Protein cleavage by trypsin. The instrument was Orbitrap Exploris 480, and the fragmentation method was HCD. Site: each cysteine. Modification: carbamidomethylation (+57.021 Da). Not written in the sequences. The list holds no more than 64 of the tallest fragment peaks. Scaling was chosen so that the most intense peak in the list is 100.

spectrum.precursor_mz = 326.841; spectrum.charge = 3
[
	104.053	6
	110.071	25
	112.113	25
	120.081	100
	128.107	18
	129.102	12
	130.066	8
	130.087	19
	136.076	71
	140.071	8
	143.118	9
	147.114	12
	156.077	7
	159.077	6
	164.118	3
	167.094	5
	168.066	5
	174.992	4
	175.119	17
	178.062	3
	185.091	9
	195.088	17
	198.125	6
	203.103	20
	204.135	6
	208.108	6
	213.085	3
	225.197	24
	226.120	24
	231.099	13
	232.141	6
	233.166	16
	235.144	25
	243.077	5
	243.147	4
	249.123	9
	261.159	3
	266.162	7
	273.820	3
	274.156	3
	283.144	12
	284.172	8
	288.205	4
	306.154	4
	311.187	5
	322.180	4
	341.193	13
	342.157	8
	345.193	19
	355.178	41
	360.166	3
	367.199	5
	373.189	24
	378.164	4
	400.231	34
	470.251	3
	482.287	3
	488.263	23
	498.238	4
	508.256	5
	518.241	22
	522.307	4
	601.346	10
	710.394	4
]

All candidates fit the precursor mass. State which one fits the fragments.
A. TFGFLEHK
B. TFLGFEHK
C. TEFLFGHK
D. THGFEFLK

The answer is TEFLFGHK, option C.

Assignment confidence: 0.99
Annotation: immonium H (110.071); immonium F (120.081); y1-H2O (129.102); y1-NH3 (130.087); y1 (147.114); a2 (203.103); b2-H2O (213.085); b2 (231.099); y2-H2O (266.162); y2 (284.172); y3 (341.193); int FGH (342.157); b3 (378.164); y4-H2O (470.251); y4 (488.263); y5 (601.346)